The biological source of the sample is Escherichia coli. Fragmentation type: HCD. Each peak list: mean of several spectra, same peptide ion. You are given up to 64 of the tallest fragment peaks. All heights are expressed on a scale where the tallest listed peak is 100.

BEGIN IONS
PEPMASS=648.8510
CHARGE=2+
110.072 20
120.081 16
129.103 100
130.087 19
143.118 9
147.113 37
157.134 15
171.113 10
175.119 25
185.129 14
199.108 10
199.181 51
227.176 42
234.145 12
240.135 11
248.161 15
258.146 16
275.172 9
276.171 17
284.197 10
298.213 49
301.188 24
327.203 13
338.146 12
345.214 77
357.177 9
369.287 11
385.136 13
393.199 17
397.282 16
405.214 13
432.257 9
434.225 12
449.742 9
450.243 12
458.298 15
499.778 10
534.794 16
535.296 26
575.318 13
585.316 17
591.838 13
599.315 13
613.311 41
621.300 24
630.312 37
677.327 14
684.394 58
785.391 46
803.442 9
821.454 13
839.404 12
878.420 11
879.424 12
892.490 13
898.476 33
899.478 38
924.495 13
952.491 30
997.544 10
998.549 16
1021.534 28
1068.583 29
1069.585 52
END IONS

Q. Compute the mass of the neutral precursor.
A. 1295.687 Da, calculated as (m/z − 1.00728) × 2.

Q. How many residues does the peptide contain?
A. A total of 11 residues.

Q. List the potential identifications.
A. FKEAHPEIPTK
Assignment confidence: 99%
Other contenders: none found

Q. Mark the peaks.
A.
129.103  y(1)-H2O
345.214  y(3)
684.394  y(6)
613.311  b(5)
147.113  y(1)
952.491  b(8)
1021.534  y(9)
110.072  Imm-H
130.087  y(1)-NH3
585.316  a(5)
276.171  b(2)
120.081  Imm-F
248.161  y(2)
458.298  y(4)
924.495  a(8)
892.490  y(8)
327.203  y(3)-H2O
575.318  y(10)^2+
405.214  b(3)
821.454  y(7)
338.146  int EAH
839.404  b(7)
803.442  y(7)-H2O

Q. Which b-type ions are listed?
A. b2, b3, b5, b7 and b8.

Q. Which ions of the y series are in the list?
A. y1, y2, y3, y4, y6, y7, y8, y9 and y10.

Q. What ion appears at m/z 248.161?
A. You are looking at y(2) at m/z 248.161, which corresponds to the last 2 residues (TK), charge 1+.

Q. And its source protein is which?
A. Lipoyl synthase (lipA, P60716), residues 221 to 231.